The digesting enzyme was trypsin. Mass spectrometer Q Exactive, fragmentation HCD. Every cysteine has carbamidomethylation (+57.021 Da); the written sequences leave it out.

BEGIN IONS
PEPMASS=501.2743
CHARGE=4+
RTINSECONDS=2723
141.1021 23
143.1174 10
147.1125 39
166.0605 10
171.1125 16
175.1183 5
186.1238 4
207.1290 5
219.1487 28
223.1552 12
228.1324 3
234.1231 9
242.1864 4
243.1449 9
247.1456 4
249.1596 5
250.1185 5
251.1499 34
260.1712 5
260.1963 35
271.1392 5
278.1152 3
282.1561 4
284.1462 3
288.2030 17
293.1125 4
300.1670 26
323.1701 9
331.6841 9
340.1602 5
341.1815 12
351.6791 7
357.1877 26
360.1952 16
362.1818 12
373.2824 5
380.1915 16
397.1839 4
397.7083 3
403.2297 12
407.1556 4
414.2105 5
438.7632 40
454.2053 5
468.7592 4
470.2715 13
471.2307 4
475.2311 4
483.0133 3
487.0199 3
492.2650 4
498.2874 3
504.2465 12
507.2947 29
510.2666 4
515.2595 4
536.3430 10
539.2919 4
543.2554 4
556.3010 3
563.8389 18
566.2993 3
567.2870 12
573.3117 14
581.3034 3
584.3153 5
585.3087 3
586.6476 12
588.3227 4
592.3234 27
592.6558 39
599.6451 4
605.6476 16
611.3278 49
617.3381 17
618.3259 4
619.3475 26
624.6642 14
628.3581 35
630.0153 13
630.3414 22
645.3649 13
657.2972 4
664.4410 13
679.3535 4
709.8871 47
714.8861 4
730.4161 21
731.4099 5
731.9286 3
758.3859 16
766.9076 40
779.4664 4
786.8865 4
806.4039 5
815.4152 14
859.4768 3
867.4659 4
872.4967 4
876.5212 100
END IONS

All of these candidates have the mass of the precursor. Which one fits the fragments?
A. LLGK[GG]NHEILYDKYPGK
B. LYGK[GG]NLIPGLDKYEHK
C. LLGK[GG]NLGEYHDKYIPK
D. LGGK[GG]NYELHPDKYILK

Final answer: D, LGGK[GG]NYELHPDKYILK. The counts of b and y ions that match are 3 for A, 3 for B, 3 for C and 21 for D.

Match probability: 0.99
What each peak is:
ion	m/z
a2	143.12
y1	147.11
b2	171.11
int. LH-28	223.16
b3	228.13
y2-18	242.19
int. NY-28	250.12
int. LH	251.15
y2	260.20
int. NY	278.12
b5-17^2	284.15
int. YE	293.11
int. GK[GG]	300.17
int. PDK	341.18
int. K[GG]N	357.19
int. ELH-18	362.18
y3	373.28
int. ELH	380.19
int. NYE	407.16
int. GK[GG]N	414.21
y7^2	438.76
b4	470.27
int. GGK[GG]N	471.23
y8-18^2	498.29
int. PDKY	504.25
y8^2	507.29
y4	536.34
int. YELH	543.26
y9^2	563.84
b5-18	566.30
b5-17	567.29
b5	584.32
y13^3	592.32
y13^3 iso1	592.66
y14^3	611.33
y10-18^2	619.35
y10^2	628.36
y15^3	630.34
y5	664.44
y11^2	709.89
int. PDKYIL	730.42
y12-17^2	758.39
y12^2	766.91
y6	779.47
b13-18^2	806.40
b13^2	815.42
y7	876.52